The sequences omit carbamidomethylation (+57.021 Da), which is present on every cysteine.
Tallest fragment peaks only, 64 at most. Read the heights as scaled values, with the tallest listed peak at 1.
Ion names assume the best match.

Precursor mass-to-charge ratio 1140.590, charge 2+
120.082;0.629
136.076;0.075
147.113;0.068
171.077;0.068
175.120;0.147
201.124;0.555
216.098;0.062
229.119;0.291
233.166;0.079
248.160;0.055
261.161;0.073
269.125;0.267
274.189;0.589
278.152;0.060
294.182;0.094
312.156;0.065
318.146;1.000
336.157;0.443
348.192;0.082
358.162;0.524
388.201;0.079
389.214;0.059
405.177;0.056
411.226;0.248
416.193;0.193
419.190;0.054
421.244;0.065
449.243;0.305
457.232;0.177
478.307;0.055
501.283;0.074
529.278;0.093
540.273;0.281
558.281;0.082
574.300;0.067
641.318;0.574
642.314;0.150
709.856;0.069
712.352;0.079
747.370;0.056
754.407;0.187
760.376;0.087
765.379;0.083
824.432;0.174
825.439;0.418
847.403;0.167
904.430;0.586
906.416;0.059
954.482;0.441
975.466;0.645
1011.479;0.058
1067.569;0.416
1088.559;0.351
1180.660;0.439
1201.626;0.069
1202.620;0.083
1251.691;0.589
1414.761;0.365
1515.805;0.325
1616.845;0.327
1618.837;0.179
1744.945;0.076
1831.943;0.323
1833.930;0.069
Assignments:
* 147.113 = y1
* 248.160 = y2
* 411.226 = y3
* 540.273 = y4
* 641.318 = y5
* 754.407 = y6
* 825.439 = y7
* 954.482 = y8
* 1067.569 = y9
* 1180.660 = y10
* 1251.691 = y11
* 1414.761 = y12
* 1515.805 = y13
* 1616.845 = y14
* 1831.943 = y16
* 336.157 = b3
* 449.243 = b4
* 765.379 = b7
* 1088.559 = y19-NH3++
* 171.077 = b2-H2O
* 318.146 = b3-H2O
* 747.370 = b7-H2O
* 1011.479 = b9-H2O
* 421.244 = a4
* 201.124 = internal LS
* 216.098 = internal SQ
* 233.166 = internal FL-CO
* 261.161 = internal FL
* 348.192 = internal FLS
* 120.082 = immonium F
* 136.076 = immonium Y
Possible sequences:
1) STFLSQTTYALIEAITEYTK: near certain, 99%
Molecular formula: C104H162N22O35 | Share of listed intensity explained: 62% | Bonds covered: 16 of 19 | Source protein: Diablo IAP-binding mitochondrial protein (DIABLO, Q9NR28) | Taxon: Homo sapiens | Neutral mass: 2279.165 Da | Order not fixed by the main ion series: S1-F3, S5-Q6

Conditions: Organism(s): Homo sapiens. Peptides were fragmented with HCD.